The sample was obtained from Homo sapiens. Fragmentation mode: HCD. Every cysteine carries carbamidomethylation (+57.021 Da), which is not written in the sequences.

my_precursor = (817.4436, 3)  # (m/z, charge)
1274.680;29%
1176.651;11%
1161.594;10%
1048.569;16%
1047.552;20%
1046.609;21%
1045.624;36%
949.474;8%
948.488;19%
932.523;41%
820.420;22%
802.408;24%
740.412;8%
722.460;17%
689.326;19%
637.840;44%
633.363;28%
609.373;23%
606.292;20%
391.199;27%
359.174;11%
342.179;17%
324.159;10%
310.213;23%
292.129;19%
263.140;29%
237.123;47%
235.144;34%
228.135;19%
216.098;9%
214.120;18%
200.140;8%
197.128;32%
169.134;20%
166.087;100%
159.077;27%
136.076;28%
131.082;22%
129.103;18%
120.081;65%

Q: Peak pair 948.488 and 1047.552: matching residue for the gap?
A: gap=99.064; residue=valine (V); residue mass=99.068

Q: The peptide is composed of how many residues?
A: Residue count: 22.

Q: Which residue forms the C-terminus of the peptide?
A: Phenylalanine, i.e. F.

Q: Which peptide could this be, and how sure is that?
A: VYQSQTIQVNLMLNGKPVISAF
Estimated probability: 0.99
Lower-ranked matches: none in contention

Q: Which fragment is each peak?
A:
120.081 immonium F
131.082 internal SA-CO
136.076 immonium Y
159.077 internal SA
166.087 y1
169.134 internal PV-CO
197.128 internal PV
200.140 internal QV-CO
214.120 internal VN
216.098 internal QS
228.135 internal QV
235.144 a2
237.123 y2
263.140 b2
292.129 internal YQ
310.213 internal PVI
324.159 y3
342.179 internal QVN
359.174 internal NLM
391.199 b3
606.292 b5
633.363 y6
689.326 b6-H2O
802.408 b7-H2O
820.420 b7
932.523 y9
948.488 b8
1045.624 y10
1047.552 b9
1161.594 b10
1176.651 y11
1274.680 b11

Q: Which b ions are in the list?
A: b2, b3, b5, b7, b8, b9, b10 and b11.

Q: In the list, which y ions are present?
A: y1, y2, y3, y6, y9, y10 and y11.

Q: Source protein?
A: Cerebellin-4 (CBLN4, Q9NTU7), residues 129 to 150.